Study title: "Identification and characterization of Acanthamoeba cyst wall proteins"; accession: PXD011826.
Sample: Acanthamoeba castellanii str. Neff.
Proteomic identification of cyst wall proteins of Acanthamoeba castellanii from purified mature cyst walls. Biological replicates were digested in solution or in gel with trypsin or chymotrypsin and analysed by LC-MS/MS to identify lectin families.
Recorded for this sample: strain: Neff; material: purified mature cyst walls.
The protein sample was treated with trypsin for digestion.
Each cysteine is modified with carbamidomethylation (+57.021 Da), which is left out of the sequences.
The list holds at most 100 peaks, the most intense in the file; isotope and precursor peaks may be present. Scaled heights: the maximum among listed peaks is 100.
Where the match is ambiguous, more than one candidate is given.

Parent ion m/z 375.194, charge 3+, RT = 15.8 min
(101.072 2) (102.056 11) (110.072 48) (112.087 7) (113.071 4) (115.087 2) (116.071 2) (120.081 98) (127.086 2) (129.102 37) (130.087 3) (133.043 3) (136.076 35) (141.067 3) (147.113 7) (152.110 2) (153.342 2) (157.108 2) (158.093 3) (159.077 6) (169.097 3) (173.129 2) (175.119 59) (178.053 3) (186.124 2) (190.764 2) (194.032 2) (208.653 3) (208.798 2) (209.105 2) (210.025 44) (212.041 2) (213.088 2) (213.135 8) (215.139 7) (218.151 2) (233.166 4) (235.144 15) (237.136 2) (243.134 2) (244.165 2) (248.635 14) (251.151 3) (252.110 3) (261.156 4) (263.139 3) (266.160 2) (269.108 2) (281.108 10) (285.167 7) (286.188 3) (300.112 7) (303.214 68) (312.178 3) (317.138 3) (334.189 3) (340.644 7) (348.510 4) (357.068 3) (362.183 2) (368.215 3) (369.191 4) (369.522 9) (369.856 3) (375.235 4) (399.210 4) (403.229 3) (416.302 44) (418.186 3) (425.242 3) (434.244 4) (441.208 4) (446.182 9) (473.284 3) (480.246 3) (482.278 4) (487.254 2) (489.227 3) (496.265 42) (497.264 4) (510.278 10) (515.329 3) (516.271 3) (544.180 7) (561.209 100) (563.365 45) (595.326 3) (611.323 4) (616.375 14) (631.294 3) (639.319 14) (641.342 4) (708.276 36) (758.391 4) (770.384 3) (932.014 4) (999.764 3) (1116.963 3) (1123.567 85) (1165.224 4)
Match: CREDFLKR
How sure: 99%
Competing matches: none found
Explained intensity: 57%
Backbone bonds with an ion: 7 of 7
Protein match: Ribosomal protein L21e, putative (ACA1_191170, L8GEP4)
Organism: Acanthamoeba castellanii
Stretches of unproven order: none
Annotated peaks: imm E at 102.056, imm R-NH3 at 112.087, imm F at 120.081, a1 at 133.043, y2^2 at 152.110, y1-H2O at 157.108, y1-NH3 at 158.093, y1 at 175.119, y3^2 at 208.653, b4^2 at 281.108, y2-NH3 at 286.188, b2-NH3 at 300.112, y2 at 303.214, b2 at 317.138, prec-H2O^3 at 369.191, prec-NH3^3 at 369.522, prec-NH3^3 M+1 at 369.856, y3 at 416.302, a3 at 418.186, b3 at 446.182, y7^2 at 482.278, b4-NH3 at 544.180, b4 at 561.209, y4 at 563.365, b5 at 708.276, prec at 1123.567